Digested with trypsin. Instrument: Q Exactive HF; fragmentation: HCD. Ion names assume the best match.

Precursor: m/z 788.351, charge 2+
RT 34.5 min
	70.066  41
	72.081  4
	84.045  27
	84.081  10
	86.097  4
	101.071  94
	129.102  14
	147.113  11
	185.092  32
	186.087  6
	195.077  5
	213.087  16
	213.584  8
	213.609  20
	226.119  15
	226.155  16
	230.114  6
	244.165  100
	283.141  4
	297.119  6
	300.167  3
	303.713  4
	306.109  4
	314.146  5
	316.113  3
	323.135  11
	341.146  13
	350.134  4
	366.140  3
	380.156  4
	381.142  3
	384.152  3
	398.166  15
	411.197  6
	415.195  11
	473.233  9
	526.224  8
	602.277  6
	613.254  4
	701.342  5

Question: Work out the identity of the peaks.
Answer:
imm. P	70.066
imm. V	72.081
imm. E-H2O	84.045
imm. K-NH3	84.081
imm. Q	101.071
y1-H2O	129.102
y1	147.113
a2	185.092
int. QG	186.087
b2-H2O	195.077
b2	213.087
int. PQ	226.119
y2-H2O	226.155
y2	244.165
int. PQG	283.141
int. QGQ	314.146
b3-H2O	323.135
b3	341.146
int. SFD	350.134
b4-H2O	380.156
b4-NH3	381.142
b4	398.166
int. PQGQ	411.197
y4	473.233
b5	526.224
y5	602.277
b6	613.254
y6	701.342

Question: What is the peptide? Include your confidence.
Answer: DPQGQSFDVENDPK
P(correct): 99%